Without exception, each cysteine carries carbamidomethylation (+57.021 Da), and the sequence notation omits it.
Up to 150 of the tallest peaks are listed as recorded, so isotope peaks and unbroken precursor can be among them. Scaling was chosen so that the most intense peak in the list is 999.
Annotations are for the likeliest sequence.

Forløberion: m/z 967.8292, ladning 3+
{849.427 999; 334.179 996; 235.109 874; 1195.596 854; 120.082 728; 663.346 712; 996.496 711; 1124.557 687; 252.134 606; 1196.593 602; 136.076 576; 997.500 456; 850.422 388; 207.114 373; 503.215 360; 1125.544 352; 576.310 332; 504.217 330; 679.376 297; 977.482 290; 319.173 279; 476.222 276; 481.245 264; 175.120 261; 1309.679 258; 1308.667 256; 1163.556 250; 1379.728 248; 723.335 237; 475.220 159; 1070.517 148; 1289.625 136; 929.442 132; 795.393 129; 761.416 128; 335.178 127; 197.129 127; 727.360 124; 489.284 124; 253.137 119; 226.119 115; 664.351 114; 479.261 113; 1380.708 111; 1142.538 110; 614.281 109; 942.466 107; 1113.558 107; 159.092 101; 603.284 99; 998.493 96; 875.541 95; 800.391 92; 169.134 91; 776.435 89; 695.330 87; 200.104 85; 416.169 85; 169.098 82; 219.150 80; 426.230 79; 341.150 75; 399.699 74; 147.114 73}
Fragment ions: y1+ +R 175.120, y3+ +GS 319.173, y5+ +GL 489.284, y6+ +S 576.310, y7+ +S 663.346, y8+ +W 849.427, y9+ +F 996.496, y10+ +Q 1124.557, y11+ +A 1195.596, y12+ +I 1308.667, y13+ +A 1379.728, b2+ +SF 235.109, b3+ +V 334.179, b4+ +F 481.245, b7+ +PVV 776.435, a2+ 207.114, int PV-CO 169.134, int PV 197.129, int AQ 200.104, F immonium 120.082, W immonium 159.092, y7+ isotope 664.351, y9+ isotope 997.500, y11+ isotope 1196.593, y12+ isotope 1309.679
Assignment: SFVFPVVSGQTMELAIAQFWSSGLGSR - confident
Modified residues: none; Elemental formula: C133H201N33O38S; Monoisotopic mass: 2900.4531 Da; Precursor mass error: +4.4 ppm; Intensity explained: 60%; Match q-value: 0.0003; Measured neutral mass: 2900.466 Da; Stretches of unproven order: S1-F2, P5-V7, S8-L14, G23-L24, G25-S26

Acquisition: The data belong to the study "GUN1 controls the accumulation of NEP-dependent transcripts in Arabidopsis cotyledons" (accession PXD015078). The sample originates from Arabidopsis thaliana. Recorded for this sample: strain: Col-0; genotype: wild type; material: seedlings (cotyledons); treatment: none (no lincomycin); time: 6 days after sowing; extract: soluble protein fraction. Proteins were proteolysed with trypsin. The mass spectrometer used for acquisition was Q Exactive.